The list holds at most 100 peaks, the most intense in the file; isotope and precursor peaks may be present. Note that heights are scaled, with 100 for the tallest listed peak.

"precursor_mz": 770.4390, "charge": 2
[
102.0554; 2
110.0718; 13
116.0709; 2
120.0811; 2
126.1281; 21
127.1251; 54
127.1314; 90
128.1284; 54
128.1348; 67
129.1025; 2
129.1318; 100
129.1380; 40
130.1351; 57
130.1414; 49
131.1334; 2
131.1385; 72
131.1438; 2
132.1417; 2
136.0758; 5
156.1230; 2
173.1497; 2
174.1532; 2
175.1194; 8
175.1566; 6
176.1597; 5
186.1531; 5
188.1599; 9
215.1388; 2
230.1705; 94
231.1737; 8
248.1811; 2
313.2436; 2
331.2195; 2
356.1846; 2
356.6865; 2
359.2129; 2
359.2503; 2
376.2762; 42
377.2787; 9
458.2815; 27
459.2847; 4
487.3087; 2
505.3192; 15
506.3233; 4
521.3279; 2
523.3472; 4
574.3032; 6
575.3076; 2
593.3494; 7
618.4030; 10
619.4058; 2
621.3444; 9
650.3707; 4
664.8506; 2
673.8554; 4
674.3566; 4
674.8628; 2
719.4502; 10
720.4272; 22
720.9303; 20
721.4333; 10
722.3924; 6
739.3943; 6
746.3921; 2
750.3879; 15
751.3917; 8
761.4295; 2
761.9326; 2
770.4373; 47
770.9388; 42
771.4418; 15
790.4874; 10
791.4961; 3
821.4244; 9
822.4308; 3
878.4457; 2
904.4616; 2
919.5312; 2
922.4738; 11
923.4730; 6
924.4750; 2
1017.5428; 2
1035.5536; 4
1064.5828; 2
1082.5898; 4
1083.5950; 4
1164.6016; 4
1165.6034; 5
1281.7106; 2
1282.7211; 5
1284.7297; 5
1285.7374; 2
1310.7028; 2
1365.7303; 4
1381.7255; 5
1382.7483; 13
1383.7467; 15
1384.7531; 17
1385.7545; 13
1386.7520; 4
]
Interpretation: [TMT6plex]-K[Succinyl]YEATLEK[TMT6plex] (prob. 90%)
Mods: a TMT 6/10/11-plex tag on the N-terminus, succinylation on K1 and a TMT 6/10/11-plex tag on K8 | Theoretical neutral mass: 1538.8598 Da | Precursor error: +2.4 ppm | Explained intensity: 81% | Protein: Albumin (Alb, P07724) | Residues: 376-383 | Protein's organism: Mus musculus | Precursor neutral mass: 1538.863 Da | Residues the ladder does not order: none
Fragment annotation:
- E immonium, 102.0554
- reporter ion, 126.1281
- reporter ion, 127.1251
- reporter ion, 127.1314
- reporter ion, 128.1284
- reporter ion, 128.1348
- reporter ion, 129.1318
- reporter ion, 129.1380
- reporter ion, 130.1351
- reporter ion, 130.1414
- reporter ion, 131.1334
- reporter ion, 131.1385
- reporter ion, 131.1438
- reporter ion isotope, 132.1417
- Y immonium, 136.0758
- tag ion, 230.1705
- tag ion isotope, 231.1737
- y1-NH3, 359.2503
- y1, 376.2762
- y1 isotope, 377.2787
- b1, 458.2815
- b1 isotope, 459.2847
- y2-H2O, 487.3087
- y2, 505.3192
- y2 isotope, 506.3233
- a2, 593.3494
- y3, 618.4030
- y3 isotope, 619.4058
- b2, 621.3444
- y4, 719.4502
- a3, 722.3924
- b3, 750.3879
- b3 isotope, 751.3917
- parent-H2O++, 761.4295
- parent-H2O++ isotope, 761.9326
- parent++, 770.4373
- parent++ isotope, 770.9388
- parent++ 2nd isotope, 771.4418
- y5, 790.4874
- y5 isotope, 791.4961
- b4, 821.4244
- b4 isotope, 822.4308
- b5-H2O, 904.4616
- y6, 919.5312
- b5, 922.4738
- b5 isotope, 923.4730
- b5 2nd isotope, 924.4750
- b6-H2O, 1017.5428
- b6, 1035.5536
- y7-H2O, 1064.5828
- y7, 1082.5898
- y7 isotope, 1083.5950
- b7, 1164.6016
- b7 isotope, 1165.6034

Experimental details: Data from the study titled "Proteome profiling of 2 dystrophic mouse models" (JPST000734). The sample analysed here came from Mus musculus. Sample conditions: strain: C57BL/6 background; material: tibialis anterior muscle; health: mixed: healthy and Duchenne muscular dystrophy models; time: 80 weeks of age; multiplexed genotypes: wild type, mdx, mdx52 (3 mice each); fraction: IEF fraction 45. Digestion of the proteins employed trypsin. Run on Q Exactive, fragmented with HCD.